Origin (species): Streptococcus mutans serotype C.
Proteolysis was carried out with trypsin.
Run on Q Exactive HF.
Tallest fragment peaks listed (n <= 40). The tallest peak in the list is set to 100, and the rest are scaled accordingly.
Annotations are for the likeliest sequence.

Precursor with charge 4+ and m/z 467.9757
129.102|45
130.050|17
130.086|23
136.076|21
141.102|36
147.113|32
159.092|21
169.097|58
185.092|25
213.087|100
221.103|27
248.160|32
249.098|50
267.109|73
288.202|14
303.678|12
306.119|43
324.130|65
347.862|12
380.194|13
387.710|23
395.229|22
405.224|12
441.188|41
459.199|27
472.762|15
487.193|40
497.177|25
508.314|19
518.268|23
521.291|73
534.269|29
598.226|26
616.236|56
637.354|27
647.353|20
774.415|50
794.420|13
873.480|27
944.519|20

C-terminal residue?
Residue: lysine (K).

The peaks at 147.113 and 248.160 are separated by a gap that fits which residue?
Peak-to-peak difference 101.047; matches threonine (T), residue mass 101.048.

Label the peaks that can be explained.
147.113 = y1; 248.160 = y2; 395.229 = y3; 508.314 = y4; 637.354 = y5; 774.415 = y6; 387.710 = y6^2; 873.480 = y7; 944.519 = y8; 472.762 = y8^2; 521.291 = y9^2; 347.862 = y9^3; 267.109 = b2; 324.130 = b3; 487.193 = b4; 616.236 = b5; 129.102 = y1-H2O; 130.086 = y1-NH3; 249.098 = b2-H2O; 306.119 = b3-H2O; 598.226 = b5-H2O; 459.199 = a4; 141.102 = int. PA-CO; 169.097 = int. PA; 185.092 = int. PD-CO; 213.087 = int. PD; 380.194 = int. HEI; 405.224 = int. PAVH; 534.269 = int. PAVHE; 647.353 = int. PAVHEI; 136.076 = imm. Y

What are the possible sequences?
EHGYEPDPAVHEIFTK
Conf.: 99%

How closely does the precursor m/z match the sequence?
Error in ppm: -0.2 (calculated m/z 467.9758).

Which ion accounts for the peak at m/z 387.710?
It is y6^2 at m/z 387.710: the last 6 residues (HEIFTK), charge 2+.

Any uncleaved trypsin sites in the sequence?
None present.

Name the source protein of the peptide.
Formate acetyltransferase (pfl, Q59934), residues 125 to 140.